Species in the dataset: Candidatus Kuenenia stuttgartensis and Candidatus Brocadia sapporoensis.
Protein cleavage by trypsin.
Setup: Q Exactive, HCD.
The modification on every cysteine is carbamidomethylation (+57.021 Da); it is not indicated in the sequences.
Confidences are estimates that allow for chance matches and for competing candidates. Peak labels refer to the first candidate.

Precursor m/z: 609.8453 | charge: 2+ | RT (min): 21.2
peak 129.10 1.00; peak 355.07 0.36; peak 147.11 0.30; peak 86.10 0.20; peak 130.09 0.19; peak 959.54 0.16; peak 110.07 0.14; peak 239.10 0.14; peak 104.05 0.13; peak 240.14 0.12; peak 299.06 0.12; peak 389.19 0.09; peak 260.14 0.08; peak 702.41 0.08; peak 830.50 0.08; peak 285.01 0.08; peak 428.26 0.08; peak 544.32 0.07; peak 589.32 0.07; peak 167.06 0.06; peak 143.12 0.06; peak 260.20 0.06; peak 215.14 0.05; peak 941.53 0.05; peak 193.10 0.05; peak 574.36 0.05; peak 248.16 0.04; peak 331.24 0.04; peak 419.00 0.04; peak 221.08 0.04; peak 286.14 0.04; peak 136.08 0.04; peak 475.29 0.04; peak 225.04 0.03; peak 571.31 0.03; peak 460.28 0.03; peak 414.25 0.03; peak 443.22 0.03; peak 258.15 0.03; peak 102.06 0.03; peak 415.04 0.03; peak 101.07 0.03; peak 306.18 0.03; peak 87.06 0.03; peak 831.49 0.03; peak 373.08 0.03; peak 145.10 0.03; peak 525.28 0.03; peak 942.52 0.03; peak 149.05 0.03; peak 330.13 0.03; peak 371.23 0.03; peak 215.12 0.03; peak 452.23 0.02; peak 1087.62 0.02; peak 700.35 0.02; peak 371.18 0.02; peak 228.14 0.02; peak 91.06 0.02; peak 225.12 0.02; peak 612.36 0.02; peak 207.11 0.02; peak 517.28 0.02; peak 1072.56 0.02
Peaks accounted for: 129.10 y1-H2O; 147.11 y1; 86.10 imm. L/I; 130.09 y1-NH3; 959.54 y8; 104.05 imm. M; 389.19 b3; 260.14 b2; 702.41 y6; 830.50 y7; 544.32 y9++; 589.32 y5; 260.20 y2; 941.53 y8-H2O; 331.24 y3; 571.31 y5-H2O; 460.28 y4; 443.22 int(IEEA); 102.06 imm. E; 942.52 y8-NH3; 330.13 int(EEA); 371.23 int(EKI); 371.18 b3-H2O; 612.36 b5-H2O; 517.28 b4
Top candidate: MKEKIEEALK
Certainty: confident
Monoisotopic mass: 1217.6690 Da
Mass error: +5.8 ppm
Share of listed intensity explained: 58%
Bonds covered: 9 of 9
Precursor neutral mass: 1217.676 Da
Residues the ladder does not order: none